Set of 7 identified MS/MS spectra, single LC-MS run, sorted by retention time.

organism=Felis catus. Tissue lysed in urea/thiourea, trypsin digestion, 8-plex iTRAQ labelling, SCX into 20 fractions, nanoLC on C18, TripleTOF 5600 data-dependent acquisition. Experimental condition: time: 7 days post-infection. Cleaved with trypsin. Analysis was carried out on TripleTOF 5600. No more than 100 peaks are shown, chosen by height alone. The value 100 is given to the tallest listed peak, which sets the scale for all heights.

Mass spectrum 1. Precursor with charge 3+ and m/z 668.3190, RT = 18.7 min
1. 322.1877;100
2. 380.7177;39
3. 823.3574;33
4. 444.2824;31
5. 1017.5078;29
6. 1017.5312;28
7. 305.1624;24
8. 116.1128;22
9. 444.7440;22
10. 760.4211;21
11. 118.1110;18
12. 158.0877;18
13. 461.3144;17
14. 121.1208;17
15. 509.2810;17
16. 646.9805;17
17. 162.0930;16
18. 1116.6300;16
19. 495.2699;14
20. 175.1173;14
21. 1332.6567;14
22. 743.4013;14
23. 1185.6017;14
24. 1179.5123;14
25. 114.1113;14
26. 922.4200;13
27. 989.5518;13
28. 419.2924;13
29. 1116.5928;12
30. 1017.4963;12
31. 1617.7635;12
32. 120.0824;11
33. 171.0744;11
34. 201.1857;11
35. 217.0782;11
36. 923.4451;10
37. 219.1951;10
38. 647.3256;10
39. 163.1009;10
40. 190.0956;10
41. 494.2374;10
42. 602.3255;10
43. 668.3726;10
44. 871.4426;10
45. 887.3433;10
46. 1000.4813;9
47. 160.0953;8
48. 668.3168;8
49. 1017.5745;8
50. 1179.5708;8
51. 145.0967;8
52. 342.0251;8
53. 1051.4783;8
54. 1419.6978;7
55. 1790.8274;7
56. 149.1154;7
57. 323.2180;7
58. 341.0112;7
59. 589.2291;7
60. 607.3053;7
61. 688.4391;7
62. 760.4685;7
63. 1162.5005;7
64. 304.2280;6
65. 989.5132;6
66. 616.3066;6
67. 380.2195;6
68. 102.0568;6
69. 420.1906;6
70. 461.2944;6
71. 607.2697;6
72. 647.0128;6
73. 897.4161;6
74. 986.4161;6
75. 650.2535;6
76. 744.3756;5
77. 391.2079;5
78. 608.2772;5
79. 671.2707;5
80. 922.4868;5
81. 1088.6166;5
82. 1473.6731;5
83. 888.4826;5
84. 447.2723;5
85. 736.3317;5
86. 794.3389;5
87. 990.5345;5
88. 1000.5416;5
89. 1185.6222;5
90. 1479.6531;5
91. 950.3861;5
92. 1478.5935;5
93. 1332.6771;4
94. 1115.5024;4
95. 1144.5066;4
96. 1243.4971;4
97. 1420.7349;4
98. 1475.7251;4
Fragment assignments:
175.1173 → y1+
322.1877 → y2+
671.2707 → y5+
887.3433 → y7+
986.4161 → y8+
461.3144 → b1+
760.4211 → b4+
380.7177 → b4++
888.4826 → b5+
444.7440 → b5++
1017.5312 → b6+
1116.5928 → b7+
602.3255 → b8++
1332.6771 → b9+
1419.6978 → b10+
305.1624 → y2-NH3+
420.1906 → y3-NH3+
823.3574 → y7-CH4SO+
922.4200 → y8-CH4SO+
743.4013 → b4-NH3+
871.4426 → b5-NH3+
1000.4813 → b6-NH3+
1185.6222 → b8-H2O+
1617.7635 → b12-CH4SO+
668.3168 → parent+++
114.1113 → tag reporter
116.1128 → tag reporter
118.1110 → tag reporter
121.1208 → tag reporter
Candidate: [iTRAQ8plex]-RPSDQEVSESM[Oxidation]DFR (near certain, 99%)
Mods: an iTRAQ 8-plex tag on the N-terminus and oxidation on M11
Molecular formula: C75[13C]7H131N24[15N]O31S
Mass error: -0.8 ppm
Intensity explained: 45%
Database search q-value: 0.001

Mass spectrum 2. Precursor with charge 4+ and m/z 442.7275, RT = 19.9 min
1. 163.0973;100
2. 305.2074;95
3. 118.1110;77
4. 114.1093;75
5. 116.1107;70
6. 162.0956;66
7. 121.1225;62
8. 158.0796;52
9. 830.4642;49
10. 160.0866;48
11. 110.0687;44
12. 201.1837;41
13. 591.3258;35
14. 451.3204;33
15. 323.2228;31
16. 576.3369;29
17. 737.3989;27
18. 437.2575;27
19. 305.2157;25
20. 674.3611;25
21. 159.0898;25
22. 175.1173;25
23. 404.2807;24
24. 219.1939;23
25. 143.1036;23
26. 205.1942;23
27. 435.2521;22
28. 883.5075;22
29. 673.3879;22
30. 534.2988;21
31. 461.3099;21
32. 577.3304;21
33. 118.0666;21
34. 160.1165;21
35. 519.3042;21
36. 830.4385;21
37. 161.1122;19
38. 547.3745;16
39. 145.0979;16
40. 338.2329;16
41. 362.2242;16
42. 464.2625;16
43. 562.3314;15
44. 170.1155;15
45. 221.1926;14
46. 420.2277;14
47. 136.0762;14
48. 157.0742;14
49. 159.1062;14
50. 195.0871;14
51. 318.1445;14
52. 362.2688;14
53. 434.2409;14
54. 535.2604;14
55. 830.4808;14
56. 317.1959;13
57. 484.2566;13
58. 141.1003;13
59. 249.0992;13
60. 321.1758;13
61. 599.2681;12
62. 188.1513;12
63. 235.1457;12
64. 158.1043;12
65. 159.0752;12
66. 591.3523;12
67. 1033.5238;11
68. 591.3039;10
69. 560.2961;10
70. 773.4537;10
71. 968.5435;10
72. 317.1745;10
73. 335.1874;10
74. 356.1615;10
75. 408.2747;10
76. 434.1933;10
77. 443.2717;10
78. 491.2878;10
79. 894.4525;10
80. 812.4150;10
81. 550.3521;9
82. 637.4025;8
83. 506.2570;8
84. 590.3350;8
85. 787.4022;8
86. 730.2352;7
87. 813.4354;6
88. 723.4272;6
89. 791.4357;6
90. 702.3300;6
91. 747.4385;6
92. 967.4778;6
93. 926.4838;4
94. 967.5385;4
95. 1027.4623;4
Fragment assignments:
175.1173 → y1+
437.2575 → y3+
534.2988 → y4+
591.3258 → y5+
894.4525 → y8+
404.2807 → b1+
519.3042 → b2+
590.3350 → b3+
420.2277 → y3-NH3+
674.3611 → y6-CH4SO+
110.0687 → imm H
136.0762 → imm Y
114.1093 → tag reporter
116.1107 → tag reporter
118.1110 → tag reporter
121.1225 → tag reporter
Candidate: [iTRAQ8plex]-VDAM[Oxidation]HGVM[Oxidation]GPYVR (very likely, 90%)
Mods: an iTRAQ 8-plex tag on the N-terminus, oxidation on M4 and oxidation on M8
Molecular formula: C69[13C]7H122N21[15N]O22S2
Mass error: +3.3 ppm
Intensity explained: 27%
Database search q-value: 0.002

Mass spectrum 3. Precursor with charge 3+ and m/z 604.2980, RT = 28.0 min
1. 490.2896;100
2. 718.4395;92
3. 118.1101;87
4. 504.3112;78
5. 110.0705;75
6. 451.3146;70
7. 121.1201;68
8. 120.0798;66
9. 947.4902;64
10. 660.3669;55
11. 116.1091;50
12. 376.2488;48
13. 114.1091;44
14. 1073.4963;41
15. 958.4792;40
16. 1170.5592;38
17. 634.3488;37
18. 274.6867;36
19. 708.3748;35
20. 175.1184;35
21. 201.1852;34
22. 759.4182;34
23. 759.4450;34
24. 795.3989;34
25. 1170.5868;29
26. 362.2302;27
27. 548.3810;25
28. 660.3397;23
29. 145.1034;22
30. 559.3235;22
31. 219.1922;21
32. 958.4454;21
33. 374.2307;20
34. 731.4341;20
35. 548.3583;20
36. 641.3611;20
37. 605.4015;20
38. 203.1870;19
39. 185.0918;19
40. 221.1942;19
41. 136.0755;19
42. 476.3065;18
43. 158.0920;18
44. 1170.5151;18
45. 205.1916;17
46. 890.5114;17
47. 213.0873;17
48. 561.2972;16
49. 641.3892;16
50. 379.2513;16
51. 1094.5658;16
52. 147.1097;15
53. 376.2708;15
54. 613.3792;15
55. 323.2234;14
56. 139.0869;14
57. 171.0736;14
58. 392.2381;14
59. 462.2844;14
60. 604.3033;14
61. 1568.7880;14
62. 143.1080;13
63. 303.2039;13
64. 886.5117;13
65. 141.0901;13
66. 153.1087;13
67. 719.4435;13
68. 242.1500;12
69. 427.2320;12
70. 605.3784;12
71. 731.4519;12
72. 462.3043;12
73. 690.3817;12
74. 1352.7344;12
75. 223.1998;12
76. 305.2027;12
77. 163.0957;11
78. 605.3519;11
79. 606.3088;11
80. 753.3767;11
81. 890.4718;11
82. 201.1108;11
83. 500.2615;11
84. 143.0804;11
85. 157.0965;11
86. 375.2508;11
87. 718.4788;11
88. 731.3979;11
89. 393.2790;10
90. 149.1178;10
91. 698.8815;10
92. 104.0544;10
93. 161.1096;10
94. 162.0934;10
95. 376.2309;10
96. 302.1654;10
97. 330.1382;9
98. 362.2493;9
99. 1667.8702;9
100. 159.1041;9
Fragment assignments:
175.1184 → y1+
561.2972 → y5+
708.3748 → y6+
795.3989 → y7+
958.4792 → y8+
1073.4963 → y9+
1170.5592 → y10+
376.2488 → b1+
504.3112 → b2+
641.3611 → b3+
427.2320 → b5++
158.0920 → y1-NH3+
476.3065 → a2+
613.3792 → a3+
110.0705 → imm H
136.0755 → imm Y
114.1091 → tag reporter
116.1091 → tag reporter
118.1101 → tag reporter
121.1201 → tag reporter
Candidate: [iTRAQ8plex]-AQHPDYSFGELSR (very likely, 90%)
Mods: an iTRAQ 8-plex tag on the N-terminus
Molecular formula: C73[13C]7H119N22[15N]O25
Mass error: -12.7 ppm
Intensity explained: 33%
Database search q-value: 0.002

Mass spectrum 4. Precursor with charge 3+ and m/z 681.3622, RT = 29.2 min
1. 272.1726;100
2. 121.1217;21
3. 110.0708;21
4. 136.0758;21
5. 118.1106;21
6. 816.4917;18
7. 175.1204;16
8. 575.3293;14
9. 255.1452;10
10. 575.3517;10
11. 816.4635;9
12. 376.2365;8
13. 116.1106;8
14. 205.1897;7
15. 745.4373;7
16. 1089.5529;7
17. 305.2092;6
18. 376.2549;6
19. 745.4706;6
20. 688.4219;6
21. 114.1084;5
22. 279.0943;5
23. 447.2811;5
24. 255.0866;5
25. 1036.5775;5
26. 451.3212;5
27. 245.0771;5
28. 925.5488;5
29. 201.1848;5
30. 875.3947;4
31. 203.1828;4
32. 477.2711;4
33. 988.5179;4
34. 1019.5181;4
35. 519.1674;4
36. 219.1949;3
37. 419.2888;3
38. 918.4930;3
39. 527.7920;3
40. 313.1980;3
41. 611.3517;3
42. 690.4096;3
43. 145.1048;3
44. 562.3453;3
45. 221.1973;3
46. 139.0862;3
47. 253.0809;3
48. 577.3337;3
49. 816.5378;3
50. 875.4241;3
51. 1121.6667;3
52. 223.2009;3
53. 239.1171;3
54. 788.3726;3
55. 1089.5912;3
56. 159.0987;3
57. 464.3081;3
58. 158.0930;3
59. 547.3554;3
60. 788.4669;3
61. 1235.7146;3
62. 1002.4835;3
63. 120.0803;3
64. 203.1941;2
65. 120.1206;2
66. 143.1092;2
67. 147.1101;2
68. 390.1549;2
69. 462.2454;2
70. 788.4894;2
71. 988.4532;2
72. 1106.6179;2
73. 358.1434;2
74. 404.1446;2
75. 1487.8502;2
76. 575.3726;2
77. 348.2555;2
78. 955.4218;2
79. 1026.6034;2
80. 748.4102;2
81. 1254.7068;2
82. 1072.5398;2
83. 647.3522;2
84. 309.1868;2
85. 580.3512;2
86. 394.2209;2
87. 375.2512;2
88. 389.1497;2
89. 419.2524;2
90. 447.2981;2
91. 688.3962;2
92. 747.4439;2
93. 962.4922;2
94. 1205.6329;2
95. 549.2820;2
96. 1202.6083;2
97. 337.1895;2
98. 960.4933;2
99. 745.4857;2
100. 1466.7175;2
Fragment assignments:
175.1204 → y1+
272.1726 → y2+
788.3726 → y7+
875.3947 → y8+
1089.5529 → y10+
376.2549 → b1+
447.2811 → b2+
575.3517 → b3+
688.4219 → b4+
745.4373 → b5+
816.4917 → b6+
477.2711 → b7++
527.7920 → b8++
1254.7068 → b10+
158.0930 → y1-NH3+
255.1452 → y2-NH3+
1036.5775 → b8-H2O+
575.3293 → b9-H2O++
647.3522 → b11-H2O++
348.2555 → a1+
419.2888 → a2+
547.3554 → a3+
788.4894 → a6+
389.1497 → internal C[Carbamidomethyl]LD
110.0708 → imm H
114.1084 → tag reporter
116.1106 → tag reporter
118.1106 → tag reporter
120.1206 → tag reporter
121.1217 → tag reporter
Candidate: [iTRAQ8plex]-AAQIGAHTLSGAC[Carbamidomethyl]LDPR (near certain, 99%)
Mods: an iTRAQ 8-plex tag on the N-terminus and carbamidomethylation on C13
Molecular formula: C79[13C]7H144N27[15N]O27S
Mass error: -1.7 ppm
Intensity explained: 57%
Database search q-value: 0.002

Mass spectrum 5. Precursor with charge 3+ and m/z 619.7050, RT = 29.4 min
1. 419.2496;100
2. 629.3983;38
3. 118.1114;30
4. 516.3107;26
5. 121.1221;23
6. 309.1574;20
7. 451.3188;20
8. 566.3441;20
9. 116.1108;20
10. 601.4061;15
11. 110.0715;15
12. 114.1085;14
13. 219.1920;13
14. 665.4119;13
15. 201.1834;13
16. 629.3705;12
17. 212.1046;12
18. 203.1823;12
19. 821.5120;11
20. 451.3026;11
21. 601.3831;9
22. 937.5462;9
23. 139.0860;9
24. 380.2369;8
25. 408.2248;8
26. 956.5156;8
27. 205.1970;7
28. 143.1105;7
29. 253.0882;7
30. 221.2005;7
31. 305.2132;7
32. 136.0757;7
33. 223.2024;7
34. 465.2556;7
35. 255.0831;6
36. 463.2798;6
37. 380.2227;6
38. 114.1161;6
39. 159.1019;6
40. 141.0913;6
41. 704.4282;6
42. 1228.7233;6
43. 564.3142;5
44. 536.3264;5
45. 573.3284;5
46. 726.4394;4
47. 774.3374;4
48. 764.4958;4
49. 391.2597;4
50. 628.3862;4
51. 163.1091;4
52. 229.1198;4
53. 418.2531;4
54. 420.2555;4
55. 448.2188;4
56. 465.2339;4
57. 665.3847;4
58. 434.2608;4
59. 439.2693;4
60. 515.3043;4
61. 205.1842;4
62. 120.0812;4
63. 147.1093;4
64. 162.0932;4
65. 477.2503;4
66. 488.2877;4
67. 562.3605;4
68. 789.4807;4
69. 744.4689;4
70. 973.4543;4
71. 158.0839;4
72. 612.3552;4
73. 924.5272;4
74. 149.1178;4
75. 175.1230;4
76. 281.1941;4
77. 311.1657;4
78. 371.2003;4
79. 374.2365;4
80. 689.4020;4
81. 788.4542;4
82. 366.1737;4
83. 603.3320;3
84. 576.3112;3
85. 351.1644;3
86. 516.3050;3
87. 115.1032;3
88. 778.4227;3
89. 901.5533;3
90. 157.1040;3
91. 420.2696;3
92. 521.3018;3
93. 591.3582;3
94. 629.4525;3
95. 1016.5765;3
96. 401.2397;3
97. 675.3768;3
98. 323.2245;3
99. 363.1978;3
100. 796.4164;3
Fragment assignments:
451.3188 → y1+
566.3441 → y2+
665.4119 → y3+
764.4958 → y4+
821.5120 → y5+
1228.7233 → y9+
419.2496 → b1+
516.3107 → b2+
629.3983 → b3+
726.4394 → b4+
937.5462 → b6+
374.2365 → y4-NH3++
612.3552 → b3-NH3+
391.2597 → a1+
601.4061 → a3+
309.1574 → internal PPN
408.2248 → internal PPNV
564.3142 → internal PPNVGV
305.2132 → tag ion
114.1085 → tag reporter
114.1161 → tag reporter
115.1032 → tag reporter
116.1108 → tag reporter
118.1114 → tag reporter
121.1221 → tag reporter
420.2555 → b1+ 13C
Candidate: [iTRAQ8plex]-NPLPPNVGVVDK[iTRAQ8plex] (near certain, 99%)
Mods: an iTRAQ 8-plex tag on the N-terminus and an iTRAQ 8-plex tag on K12
Molecular formula: C70[13C]14H141N21[15N]2O23
Mass error: -2.7 ppm
Intensity explained: 52%
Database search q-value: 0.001

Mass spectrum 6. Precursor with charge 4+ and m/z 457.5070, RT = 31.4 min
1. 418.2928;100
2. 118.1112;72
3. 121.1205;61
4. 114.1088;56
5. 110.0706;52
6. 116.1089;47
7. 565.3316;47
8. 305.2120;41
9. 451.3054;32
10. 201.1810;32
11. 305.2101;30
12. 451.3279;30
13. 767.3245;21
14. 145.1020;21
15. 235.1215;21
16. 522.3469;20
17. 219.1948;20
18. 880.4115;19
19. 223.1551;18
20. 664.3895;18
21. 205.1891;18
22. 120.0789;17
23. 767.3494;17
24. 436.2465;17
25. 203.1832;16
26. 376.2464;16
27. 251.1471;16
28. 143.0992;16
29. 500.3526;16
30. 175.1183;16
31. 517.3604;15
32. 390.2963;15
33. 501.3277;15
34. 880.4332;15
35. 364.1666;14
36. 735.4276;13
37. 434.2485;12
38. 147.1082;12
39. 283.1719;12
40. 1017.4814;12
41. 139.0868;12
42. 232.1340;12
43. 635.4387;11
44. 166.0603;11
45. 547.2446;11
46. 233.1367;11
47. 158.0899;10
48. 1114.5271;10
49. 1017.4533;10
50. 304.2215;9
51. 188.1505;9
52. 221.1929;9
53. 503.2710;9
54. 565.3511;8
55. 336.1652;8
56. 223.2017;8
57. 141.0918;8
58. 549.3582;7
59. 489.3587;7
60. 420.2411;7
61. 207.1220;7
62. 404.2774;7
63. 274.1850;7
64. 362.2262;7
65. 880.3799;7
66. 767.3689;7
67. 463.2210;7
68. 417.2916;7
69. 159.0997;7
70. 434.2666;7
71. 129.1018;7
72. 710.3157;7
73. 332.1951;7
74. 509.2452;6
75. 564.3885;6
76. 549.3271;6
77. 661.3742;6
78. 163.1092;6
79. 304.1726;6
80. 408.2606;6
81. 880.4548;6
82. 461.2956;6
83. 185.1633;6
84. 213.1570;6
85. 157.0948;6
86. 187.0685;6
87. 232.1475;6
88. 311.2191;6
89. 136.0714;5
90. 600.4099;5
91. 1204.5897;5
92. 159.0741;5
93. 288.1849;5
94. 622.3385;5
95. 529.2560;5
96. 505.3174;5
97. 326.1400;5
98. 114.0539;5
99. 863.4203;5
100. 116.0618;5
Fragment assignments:
175.1183 → y1+
547.2446 → y5+
710.3157 → y6+
767.3245 → y7+
880.4115 → y8+
1017.4814 → y9+
509.2452 → y9++
1114.5271 → y10+
418.2928 → b1+
517.3604 → b2+
158.0899 → y1-NH3+
390.2963 → a1+
489.3587 → a2+
110.0706 → imm H
305.2120 → tag ion
114.1088 → tag reporter
116.1089 → tag reporter
118.1112 → tag reporter
121.1205 → tag reporter
Candidate: [iTRAQ8plex]-IVVPPHLGYGEEGR (near certain, 99%)
Mods: an iTRAQ 8-plex tag on the N-terminus
Molecular formula: C76[13C]7H131N22[15N]O23
Mass error: -0.2 ppm
Intensity explained: 39%
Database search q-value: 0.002

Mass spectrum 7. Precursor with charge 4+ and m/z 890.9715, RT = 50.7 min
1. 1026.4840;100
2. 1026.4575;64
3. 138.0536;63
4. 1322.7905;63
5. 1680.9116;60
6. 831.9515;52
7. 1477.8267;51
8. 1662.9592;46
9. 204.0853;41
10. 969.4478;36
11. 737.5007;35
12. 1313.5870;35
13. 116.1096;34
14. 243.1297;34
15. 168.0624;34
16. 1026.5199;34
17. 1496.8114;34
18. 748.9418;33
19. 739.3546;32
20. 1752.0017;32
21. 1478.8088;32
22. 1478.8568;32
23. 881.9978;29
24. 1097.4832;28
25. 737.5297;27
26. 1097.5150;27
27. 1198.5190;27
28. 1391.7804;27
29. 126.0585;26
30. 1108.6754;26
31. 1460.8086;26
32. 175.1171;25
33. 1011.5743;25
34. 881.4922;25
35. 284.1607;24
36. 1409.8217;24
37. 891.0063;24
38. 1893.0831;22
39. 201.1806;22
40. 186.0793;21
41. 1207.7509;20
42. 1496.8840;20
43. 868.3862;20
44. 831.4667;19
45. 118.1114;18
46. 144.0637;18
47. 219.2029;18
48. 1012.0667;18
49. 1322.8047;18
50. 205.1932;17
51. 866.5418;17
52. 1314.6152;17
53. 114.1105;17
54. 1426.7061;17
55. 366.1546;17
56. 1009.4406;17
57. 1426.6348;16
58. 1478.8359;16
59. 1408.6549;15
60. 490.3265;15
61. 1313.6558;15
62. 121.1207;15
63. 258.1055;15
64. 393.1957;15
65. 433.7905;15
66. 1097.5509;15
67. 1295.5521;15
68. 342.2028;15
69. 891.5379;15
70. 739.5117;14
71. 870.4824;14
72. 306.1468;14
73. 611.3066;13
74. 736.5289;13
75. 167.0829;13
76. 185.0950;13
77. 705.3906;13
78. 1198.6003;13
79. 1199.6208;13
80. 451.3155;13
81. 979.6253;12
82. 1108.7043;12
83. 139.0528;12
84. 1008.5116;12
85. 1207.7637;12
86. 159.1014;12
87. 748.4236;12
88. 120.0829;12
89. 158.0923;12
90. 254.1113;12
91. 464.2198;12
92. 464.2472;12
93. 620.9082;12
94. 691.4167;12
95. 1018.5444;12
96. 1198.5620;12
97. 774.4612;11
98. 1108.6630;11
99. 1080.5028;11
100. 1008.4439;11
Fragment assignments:
175.1171 → y1+
393.1957 → y3+
464.2198 → y4+
611.3066 → y5+
306.1468 → y5++
739.3546 → y6+
868.3862 → y7+
969.4478 → y8+
1026.4575 → y9+
1097.5150 → y10+
1198.5620 → y11+
1313.5870 → y12+
1426.6348 → y13+
737.5007 → b1+
866.5418 → b2+
979.6253 → b3+
490.3265 → b3++
1108.6754 → b4+
1207.7509 → b5+
1322.7905 → b6+
1409.8217 → b7+
1496.8114 → b8+
1680.9116 → b10+
1893.0831 → b12+
1011.5743 → b13++
158.0923 → y1-NH3+
1008.4439 → y9-H2O+
1009.4406 → y9-NH3+
1295.5521 → y12-H2O+
1408.6549 → y13-H2O+
1391.7804 → b7-H2O+
1478.8088 → b8-H2O+
831.9515 → b10-H2O++
881.4922 → b11-H2O++
284.1607 → internal PSV
342.2028 → internal IEV
114.1105 → tag reporter
116.1096 → tag reporter
118.1114 → tag reporter
121.1207 → tag reporter
881.9978 → b11-H2O++ 13C
Candidate: [iTRAQ8plex]-K[iTRAQ8plex]EIEVDSSPSVLEILDTAGTEQFASMR (near certain, 99%)
Mods: an iTRAQ 8-plex tag on the N-terminus and an iTRAQ 8-plex tag on K1
Molecular formula: C140[13C]14H254N38[15N]2O53S
Mass error: +0.8 ppm
Intensity explained: 45%
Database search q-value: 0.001